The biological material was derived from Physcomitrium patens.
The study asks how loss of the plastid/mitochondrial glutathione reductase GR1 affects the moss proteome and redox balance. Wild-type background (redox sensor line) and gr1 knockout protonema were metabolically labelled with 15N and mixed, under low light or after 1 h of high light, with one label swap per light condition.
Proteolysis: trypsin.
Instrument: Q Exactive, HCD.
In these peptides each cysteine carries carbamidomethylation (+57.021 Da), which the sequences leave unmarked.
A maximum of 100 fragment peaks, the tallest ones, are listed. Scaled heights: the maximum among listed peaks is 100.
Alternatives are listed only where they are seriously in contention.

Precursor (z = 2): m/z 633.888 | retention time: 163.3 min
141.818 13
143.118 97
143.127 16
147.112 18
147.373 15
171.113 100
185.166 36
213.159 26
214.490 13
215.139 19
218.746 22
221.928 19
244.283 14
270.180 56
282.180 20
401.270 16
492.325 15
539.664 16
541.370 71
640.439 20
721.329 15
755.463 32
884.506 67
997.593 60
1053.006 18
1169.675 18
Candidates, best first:
- GIVLEDVPALLK, 99%
Calculated mass: 1265.7595 Da
From protein: Ferredoxin--nitrite reductase, chloroplastic (Nii1;2, Q4LEX0)
Taxon: Physcomitrium patens
Assigned peaks: 143.118 is a2, 147.112 is y1, 171.113 is b2, 185.166 is IV-CO internal, 213.159 is IV internal, 270.180 is b3, 282.180 is PAL internal, 541.370 is y5, 640.439 is y6, 755.463 is y7, 884.506 is y8, 997.593 is y9